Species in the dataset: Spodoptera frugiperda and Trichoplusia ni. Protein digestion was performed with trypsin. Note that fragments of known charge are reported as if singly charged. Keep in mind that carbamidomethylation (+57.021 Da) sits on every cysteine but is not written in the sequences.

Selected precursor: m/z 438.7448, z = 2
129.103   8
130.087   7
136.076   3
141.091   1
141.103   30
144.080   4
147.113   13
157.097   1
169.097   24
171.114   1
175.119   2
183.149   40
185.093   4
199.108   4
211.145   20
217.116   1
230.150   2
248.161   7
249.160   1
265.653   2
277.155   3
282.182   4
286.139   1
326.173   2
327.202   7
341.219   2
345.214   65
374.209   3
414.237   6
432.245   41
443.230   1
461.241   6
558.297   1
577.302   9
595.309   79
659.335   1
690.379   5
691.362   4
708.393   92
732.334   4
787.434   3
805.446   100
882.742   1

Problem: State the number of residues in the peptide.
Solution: It contains 8 residues.

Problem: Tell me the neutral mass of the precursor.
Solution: 875.475 Da [(m/z − 1.00728) × 2].

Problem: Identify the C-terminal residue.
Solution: Lysine, symbol K.

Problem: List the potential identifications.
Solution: APLYSPTK 99%

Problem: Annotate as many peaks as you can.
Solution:
y1 147.113
y2 248.161
y3 345.214
y4 432.245
y5 595.309
y6 708.393
y7 805.446
b2 169.097
b3 282.182
y1-18 129.103
y1-17 130.087
y2-18 230.150
y3-18 327.202
y4-18 414.237
y5-18 577.302
y6-18 690.379
y6-17 691.362
y7-18 787.434
a2 141.103
int(SP-28) 157.097
int(PT-28) 171.114
int(PL-28) 183.149
int(SP) 185.093
int(PT) 199.108
int(PL) 211.145
int(LY-28) 249.160
int(LY) 277.155
int(SPT) 286.139
int(PLY) 374.209
int(PLYS) 461.241
int(PLYSP) 558.297
Y immonium 136.076

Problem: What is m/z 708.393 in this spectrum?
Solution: The peak at m/z 708.393 belongs to y6, i.e. the last 6 residues (LYSPTK), charge 1+.